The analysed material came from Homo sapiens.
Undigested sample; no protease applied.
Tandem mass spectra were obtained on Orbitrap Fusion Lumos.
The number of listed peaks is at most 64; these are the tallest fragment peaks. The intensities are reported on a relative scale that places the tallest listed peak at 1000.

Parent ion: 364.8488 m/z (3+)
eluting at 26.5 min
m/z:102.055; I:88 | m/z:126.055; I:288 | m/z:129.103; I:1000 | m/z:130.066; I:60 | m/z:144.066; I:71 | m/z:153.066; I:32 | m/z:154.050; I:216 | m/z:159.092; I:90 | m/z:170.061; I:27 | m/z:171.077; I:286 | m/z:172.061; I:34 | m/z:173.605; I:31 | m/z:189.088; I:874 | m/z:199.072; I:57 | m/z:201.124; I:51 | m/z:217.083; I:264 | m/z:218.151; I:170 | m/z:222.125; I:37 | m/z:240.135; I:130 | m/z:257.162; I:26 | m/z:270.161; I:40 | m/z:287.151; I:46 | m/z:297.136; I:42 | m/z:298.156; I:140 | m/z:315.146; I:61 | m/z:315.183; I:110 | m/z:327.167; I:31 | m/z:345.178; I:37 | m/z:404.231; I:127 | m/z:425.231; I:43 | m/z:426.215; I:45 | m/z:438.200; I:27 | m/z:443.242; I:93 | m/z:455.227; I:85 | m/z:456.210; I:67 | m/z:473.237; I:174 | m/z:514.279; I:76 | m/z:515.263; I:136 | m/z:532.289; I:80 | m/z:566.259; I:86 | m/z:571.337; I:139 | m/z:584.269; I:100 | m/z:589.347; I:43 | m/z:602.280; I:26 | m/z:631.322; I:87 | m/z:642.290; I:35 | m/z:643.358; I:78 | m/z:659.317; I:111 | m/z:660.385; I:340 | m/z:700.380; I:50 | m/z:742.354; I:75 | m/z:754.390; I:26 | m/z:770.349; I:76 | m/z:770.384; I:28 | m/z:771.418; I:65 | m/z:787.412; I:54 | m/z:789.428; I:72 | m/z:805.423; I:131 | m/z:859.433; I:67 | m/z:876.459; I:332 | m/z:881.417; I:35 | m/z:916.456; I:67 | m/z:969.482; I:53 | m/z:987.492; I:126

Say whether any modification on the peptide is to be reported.
No, none to report.

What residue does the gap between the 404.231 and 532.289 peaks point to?
With a residue mass of 128.059, glutamine (Q) matches the gap of 128.058.

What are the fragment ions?
Imm-E (102.055) | Imm-W (159.092) | a2 (189.088) | b2-H2O (199.072) | y2-NH3 (201.124) | b2 (217.083) | y2 (218.151) | internal-SEK-H2O (327.167) | internal-SEK (345.178) | y3 (404.231) | b7++ (438.200) | internal-KQW (443.242) | internal-SEKQ (473.237) | y4-H2O (514.279) | y4-NH3 (515.263) | y4 (532.289) | internal-KQWK (571.337) | y5-NH3 (643.358) | y5 (660.385) | y6-H2O (771.418) | y6 (789.428) | y7-NH3 (859.433) | y7 (876.459) | y8-H2O (987.492)

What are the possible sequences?
SESEKQWKA
Estimated confidence: confident
Also possible: none found

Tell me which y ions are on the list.
y2, y3, y4, y5, y6 and y7.